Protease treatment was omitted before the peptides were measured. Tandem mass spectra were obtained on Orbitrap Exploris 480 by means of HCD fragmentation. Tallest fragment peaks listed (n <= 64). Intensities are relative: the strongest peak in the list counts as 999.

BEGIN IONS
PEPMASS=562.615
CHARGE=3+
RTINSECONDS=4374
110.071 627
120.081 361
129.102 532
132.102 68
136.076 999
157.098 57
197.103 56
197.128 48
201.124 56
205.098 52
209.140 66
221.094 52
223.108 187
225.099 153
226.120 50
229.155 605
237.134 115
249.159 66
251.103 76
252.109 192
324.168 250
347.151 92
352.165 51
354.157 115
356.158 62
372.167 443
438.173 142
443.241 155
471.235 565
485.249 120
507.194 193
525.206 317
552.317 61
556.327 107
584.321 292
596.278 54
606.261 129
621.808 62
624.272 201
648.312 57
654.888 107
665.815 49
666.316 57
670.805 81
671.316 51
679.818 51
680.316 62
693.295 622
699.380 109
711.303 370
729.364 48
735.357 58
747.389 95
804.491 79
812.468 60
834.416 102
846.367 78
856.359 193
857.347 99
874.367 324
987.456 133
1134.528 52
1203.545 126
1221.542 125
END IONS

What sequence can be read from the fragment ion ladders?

The precursor m/z of 562.615 at charge 3+ translates to a neutral mass of 1684.823 Da.

y series read C-terminus first; origin at water plus a proton (19.018):
y1 132.102: +113.084 = L/I
y2 229.155: +97.053 = P
y(n) 552.317: +323.162 = an unassigned stretch
y(n) 699.380: +147.063 = F
y(n) 812.468: +113.088 = L/I
Whole peptide (MH+) minus the last y ion: 873.36 = an unassigned stretch

b ions read from the N-terminal end; the starting point is a proton (1.007):
b2 252.109: +251.102 = a mass that would fit H + N
b(n) 438.173: +186.064 = a mass that would fit W, or A + D, or E + G
b(n) 525.206: +87.033 = S
b(n) 624.272: +99.066 = V
b(n) 711.303: +87.031 = S
b(n) 874.367: +163.064 = Y
b(n) 987.456: +113.089 = L/I
b(n) 1134.528: +147.072 = F
b(n) 1221.542: +87.014 = S

Given the precursor mass, the b ion at 1221.542 and the y ion at 229.155 break bonds that are 236.14 apart: a mass that would fit H + V

The steps fix [251.102 Da][186.064 Da]SVSYLFS[236.14 Da]PL, where a mass stands for residues that they leave open. Read L as L or I.

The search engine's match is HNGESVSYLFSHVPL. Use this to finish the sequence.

251.102: HN, 251.102 by calculation
186.064: GE, 186.064 by calculation
236.14: HV, 236.127 by calculation
The whole peptide comes to 1684.821 Da, against 1684.823 measured.

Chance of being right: 0.99
Peaks accounted for:
* 136.076 = immonium Y
* 110.071 = immonium H
* 693.295 = b7-H2O
* 229.155 = y2
* 471.235 = internal-FSHV
* 372.167 = internal-FSH
* 711.303 = b7
* 120.081 = immonium F
* 874.367 = b8
* 525.206 = b5
* 324.168 = internal-SHV
* 624.272 = b6
* 507.194 = b5-H2O
* 856.359 = b8-H2O
* 252.109 = b2
* 223.108 = internal-SY-CO
* 225.099 = internal-SH
* 438.173 = b4
* 987.456 = b9
* 606.261 = b6-H2O
* 1203.545 = b11-H2O
* 1221.542 = b11
* 485.249 = internal-LFSH
* 237.134 = internal-HV
* 354.157 = internal-FSH-H2O
* 699.380 = y6
* 857.347 = b8-NH3
* 347.151 = b7-H2O 2+
* 670.805 = b12-H2O 2+
* 251.103 = internal-SY
* 132.102 = y1
* 209.140 = internal-HV-CO
* 680.316 = b12 2+ M+1
* 356.158 = b7 2+
* 552.317 = y5
* 812.468 = y7
* 197.103 = internal-SH-CO
* 596.278 = a6
* 1134.528 = b10
* 679.818 = b12 2+
* 197.128 = internal-VP